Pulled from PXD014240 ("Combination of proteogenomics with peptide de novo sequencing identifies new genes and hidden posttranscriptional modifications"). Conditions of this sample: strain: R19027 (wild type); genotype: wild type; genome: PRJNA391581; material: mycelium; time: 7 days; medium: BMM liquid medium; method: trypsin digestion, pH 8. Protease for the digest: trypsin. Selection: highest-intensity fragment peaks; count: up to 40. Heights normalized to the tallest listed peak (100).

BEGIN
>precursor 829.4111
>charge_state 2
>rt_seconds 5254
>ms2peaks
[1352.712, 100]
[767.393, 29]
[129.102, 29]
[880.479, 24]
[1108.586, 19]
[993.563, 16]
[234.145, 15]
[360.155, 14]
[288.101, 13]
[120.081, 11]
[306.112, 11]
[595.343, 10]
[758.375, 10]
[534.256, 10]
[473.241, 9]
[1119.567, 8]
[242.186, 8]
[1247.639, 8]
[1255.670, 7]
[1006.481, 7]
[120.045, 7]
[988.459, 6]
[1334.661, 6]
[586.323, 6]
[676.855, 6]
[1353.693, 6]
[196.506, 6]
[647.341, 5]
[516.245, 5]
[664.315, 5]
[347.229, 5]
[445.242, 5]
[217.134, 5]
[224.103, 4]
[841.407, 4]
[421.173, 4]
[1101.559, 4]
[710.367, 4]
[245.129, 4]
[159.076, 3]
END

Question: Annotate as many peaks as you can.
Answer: {"120.081": "immonium F", "159.076": "b2", "217.134": "int PF-CO", "234.145": "y2", "242.186": "int LK", "245.129": "int PF", "288.101": "b3-H2O", "306.112": "b3", "347.229": "y3", "360.155": "int PFD", "421.173": "int GDTF", "473.241": "int PFDI", "586.323": "int PFDIL", "595.343": "y5", "676.855": "y12^2+", "710.367": "y6", "767.393": "y7", "880.479": "y8", "993.563": "y9", "1108.586": "y10", "1255.670": "y11", "1352.712": "y12"}

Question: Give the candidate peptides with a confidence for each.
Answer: GTM(+15.99)PFDILGDTFLKS
Chance of being right: 0.99

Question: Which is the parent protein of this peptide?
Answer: Peptidase A1 domain-containing protein (SMACR_07843, A0A8S8ZLD4), residues 414 to 428.

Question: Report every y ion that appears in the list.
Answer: y2, y3, y5, y6, y7, y8, y9, y10, y11 and y12.